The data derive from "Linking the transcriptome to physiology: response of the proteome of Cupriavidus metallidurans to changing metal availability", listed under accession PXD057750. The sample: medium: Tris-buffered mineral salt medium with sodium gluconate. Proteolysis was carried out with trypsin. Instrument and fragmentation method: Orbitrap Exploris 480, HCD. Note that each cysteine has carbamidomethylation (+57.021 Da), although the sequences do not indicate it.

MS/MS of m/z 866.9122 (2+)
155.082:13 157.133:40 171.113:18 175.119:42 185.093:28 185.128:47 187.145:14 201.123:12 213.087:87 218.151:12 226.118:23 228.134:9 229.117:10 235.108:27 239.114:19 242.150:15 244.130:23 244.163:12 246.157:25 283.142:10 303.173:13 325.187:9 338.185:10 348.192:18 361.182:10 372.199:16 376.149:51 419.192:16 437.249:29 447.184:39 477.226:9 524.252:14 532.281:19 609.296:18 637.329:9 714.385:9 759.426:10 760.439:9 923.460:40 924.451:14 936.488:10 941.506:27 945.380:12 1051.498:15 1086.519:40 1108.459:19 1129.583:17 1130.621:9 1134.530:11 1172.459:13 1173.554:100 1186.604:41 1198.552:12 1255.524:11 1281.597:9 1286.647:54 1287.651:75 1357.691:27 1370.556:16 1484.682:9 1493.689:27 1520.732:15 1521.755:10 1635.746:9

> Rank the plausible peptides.
  PDYALSYSNLGDVYR - 99%

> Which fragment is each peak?
1173.554: y(10) | 213.087: b(2) | 1287.651: y(11) isotope | 1286.647: y(11) | 376.149: b(3) | 185.128: AL internal | 175.119: y(1) | 1086.519: y(9) | 923.460: y(8) | 157.133: AL-CO internal | 447.184: b(4) | 437.249: y(3) | 185.093: a(2) | 1357.691: y(12) | 235.108: YA internal | 171.113: LG internal | 348.192: YAL internal | 609.296: y(5) | 419.192: a(4) | 1520.732: y(13) | 201.123: LS internal | 338.185: y(2) | 1635.746: y(14) | 228.134: NL internal

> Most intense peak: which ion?
mz=1173.554; ion=y(10); description=the last 10 residues (SYSNLGDVYR), charge 1+

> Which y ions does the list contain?
y1, y2, y3, y5, y8, y9, y10, y11, y12, y13 and y14.

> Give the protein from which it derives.
Uncharacterized protein (Rmet_1084, Q1LPF6), residues 168 to 182.

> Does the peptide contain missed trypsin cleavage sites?
Missed cleavages: none.